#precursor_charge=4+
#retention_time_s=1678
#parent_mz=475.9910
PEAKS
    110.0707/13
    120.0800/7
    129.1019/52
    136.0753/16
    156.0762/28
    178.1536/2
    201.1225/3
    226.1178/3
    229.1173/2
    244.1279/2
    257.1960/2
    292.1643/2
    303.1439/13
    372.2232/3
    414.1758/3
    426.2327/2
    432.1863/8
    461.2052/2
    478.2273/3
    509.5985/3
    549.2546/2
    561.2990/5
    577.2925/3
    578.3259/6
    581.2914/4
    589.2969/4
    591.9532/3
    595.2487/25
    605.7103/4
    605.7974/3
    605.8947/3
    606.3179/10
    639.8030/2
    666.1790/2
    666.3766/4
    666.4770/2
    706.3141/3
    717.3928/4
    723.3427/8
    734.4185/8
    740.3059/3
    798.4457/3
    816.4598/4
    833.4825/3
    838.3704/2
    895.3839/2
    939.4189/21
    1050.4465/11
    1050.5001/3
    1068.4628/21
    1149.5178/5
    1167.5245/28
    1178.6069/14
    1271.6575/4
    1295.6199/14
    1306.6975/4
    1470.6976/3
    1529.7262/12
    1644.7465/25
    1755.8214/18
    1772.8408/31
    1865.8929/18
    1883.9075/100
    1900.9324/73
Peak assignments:
- 110.0707: immonium H
- 120.0800: immonium F
- 129.1019: b2²⁺
- 136.0753: immonium Y
- 156.0762: y1
- 201.1225: internal-VE-CO
- 229.1173: internal-VE
- 244.1279: internal-KD
- 257.1960: b2
- 292.1643: internal-YK
- 303.1439: y2
- 372.2232: b3
- 414.1758: y3-H2O
- 426.2327: b4-NH3
- 432.1863: y3
- 461.2052: y7-H2O²⁺
- 478.2273: internal-KDAY
- 578.3259: a5
- 581.2914: b10-NH3²⁺
- 589.2969: b5-NH3
- 595.2487: y4
- 606.3179: b5
- 639.8030: y10-NH3²⁺
- 706.3141: y5-NH3
- 717.3928: b6-NH3
- 723.3427: y5
- 734.4185: b6
- 816.4598: b7-NH3
- 833.4825: b7
- 838.3704: y6
- 939.4189: y7
- 1050.4465: y8-H2O
- 1068.4628: y8
- 1149.5178: y9-H2O
- 1167.5245: y9
- 1178.6069: b10
- 1295.6199: y10
- 1306.6975: b11
- 1529.7262: y12
- 1644.7465: y13
- 1755.8214: y14-NH3
- 1772.8408: y14
- 1900.9324: parent
Potential peptides:
* KKDAYKVETDKYEFH [99%]
Calculated monoisotopic mass: 1899.9367 Da; Source protein: Cation-independent mannose-6-phosphate receptor (IGF2R, P08169); Precursor neutral mass: 1899.935 Da; Residues whose order the peaks leave open: A4-Y5

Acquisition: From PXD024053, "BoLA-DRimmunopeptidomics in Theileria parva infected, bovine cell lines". Sample species: Bos taurus. No protease digestion was performed before the peptides were measured.